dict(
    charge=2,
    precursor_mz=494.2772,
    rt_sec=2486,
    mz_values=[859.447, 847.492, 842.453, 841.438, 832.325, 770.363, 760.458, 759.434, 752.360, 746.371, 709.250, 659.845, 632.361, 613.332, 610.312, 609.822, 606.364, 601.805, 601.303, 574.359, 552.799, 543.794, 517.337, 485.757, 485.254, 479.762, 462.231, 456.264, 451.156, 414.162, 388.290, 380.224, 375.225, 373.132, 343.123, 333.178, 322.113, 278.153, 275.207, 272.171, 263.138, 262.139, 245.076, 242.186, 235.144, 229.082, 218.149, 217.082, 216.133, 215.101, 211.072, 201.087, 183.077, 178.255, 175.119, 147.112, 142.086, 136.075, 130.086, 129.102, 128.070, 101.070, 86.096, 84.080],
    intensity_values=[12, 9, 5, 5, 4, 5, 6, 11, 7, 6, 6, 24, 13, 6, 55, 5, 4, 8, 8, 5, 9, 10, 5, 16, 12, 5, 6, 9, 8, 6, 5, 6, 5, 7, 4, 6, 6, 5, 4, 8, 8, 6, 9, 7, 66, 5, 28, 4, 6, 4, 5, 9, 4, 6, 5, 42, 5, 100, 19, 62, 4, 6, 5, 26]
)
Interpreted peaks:
y1+: 147.112
y2+: 262.139
y3+: 375.225
y6+: 746.371
y7+: 859.447
b2+: 242.186
b5+: 613.332
b7+: 841.438
y1-H2O+: 129.102
y1-NH3+: 130.086
parent-NH3++: 485.757
imm(K-NH3): 84.080
imm(L/I): 86.096
imm(Q): 101.070
Top candidate: KLQQDIDK
ID confidence: 98%
Other possibilities: none close
Formula: C42H74N12O15
Calculated monoisotopic mass: 986.5397 Da
Error: +0.2 ppm
Matched intensity: 28%
Backbone bonds with an ion: 5 of 7
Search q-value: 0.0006
Neutral mass: 986.540 Da
Order not fixed by the main ion series: Q3-D5

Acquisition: Sample details: organism: Saccharomyces cerevisiae. The protease here was trypsin. Precursor fragmentation: HCD.